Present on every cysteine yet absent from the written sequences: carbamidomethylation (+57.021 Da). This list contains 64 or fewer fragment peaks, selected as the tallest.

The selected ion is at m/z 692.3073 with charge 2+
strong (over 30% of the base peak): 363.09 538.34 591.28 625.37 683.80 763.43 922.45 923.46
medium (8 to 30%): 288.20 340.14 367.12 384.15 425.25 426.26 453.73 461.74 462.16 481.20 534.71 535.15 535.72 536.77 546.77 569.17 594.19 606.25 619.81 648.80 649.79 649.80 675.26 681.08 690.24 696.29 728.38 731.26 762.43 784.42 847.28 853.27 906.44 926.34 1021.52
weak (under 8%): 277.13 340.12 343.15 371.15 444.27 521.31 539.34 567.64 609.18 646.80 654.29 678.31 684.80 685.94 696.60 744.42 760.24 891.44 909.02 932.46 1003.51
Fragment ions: {"288.20": "y2 +LR", "425.25": "y3 +H", "538.34": "y4 +L", "625.37": "y5 +S", "762.43": "y6 +H", "922.45": "y7 +C", "461.74": "y7++", "1021.52": "y8 +V", "591.28": "y9++ +C", "648.80": "y10++ +D", "363.09": "b3 +SDC", "462.16": "b4 +V", "521.31": "y4-NH3", "744.42": "y6-H2O", "1003.51": "y8-H2O", "683.80": "precursor-NH3++", "923.46": "y7 iso1"}
Sequence: SDCVCHSLHLR (confident, 99%)
Modifications: only the fixed ones
Molecular formula: C55H90N20O18S2
Precursor error: -13.2 ppm
Share of listed intensity explained: 48%
Bond coverage: 9 of 10
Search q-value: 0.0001
Cleavage: one end was not made by the enzyme

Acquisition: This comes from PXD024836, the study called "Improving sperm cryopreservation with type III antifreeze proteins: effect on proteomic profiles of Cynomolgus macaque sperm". Digest: trypsin. Spectra were acquired on timsTOF Pro.